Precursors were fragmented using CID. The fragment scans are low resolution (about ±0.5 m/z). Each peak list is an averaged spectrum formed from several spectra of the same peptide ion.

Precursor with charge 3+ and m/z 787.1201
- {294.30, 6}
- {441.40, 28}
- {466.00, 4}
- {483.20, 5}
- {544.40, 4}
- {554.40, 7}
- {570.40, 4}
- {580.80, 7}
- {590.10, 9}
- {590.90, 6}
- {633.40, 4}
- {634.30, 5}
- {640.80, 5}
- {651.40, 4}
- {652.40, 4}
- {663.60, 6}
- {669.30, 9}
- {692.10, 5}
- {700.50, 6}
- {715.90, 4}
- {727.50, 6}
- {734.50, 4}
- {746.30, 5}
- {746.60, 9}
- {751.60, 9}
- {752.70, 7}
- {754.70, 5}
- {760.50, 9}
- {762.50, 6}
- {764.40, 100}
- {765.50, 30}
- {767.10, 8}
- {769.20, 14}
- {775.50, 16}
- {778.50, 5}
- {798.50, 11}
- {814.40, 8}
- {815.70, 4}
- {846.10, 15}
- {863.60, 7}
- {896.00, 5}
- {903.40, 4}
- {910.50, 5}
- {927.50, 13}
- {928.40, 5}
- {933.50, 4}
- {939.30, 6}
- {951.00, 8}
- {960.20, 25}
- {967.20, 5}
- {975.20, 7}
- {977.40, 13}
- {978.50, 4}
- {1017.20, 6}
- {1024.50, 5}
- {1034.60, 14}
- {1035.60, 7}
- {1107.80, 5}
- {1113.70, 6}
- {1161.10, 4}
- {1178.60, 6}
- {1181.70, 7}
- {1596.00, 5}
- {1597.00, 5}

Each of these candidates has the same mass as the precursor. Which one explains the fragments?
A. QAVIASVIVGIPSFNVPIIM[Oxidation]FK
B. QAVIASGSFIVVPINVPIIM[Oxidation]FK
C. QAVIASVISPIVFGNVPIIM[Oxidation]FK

Candidate C: QAVIASVISPIVFGNVPIIM[Oxidation]FK.

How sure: 99%
Fragment annotation:
y6: 764.40
y6 13C: 765.50
y3: 441.40
b19(2+): 960.20
y15(2+): 846.10
y9: 1034.60
y8: 977.40
b16(2+): 798.50
b12(2+): 590.10
b7: 669.30
y9 13C: 1035.60
y4: 554.40
y10: 1181.70
y7: 863.60
y2: 294.30
y17(2+): 939.30
b12: 1178.60
b13(2+): 663.60
y11(2+): 640.80
b14(2+): 692.10
b16 13C: 1597.00
b16: 1596.00
b5: 483.20
y8 13C: 978.50
b7-18: 651.40
b6: 570.40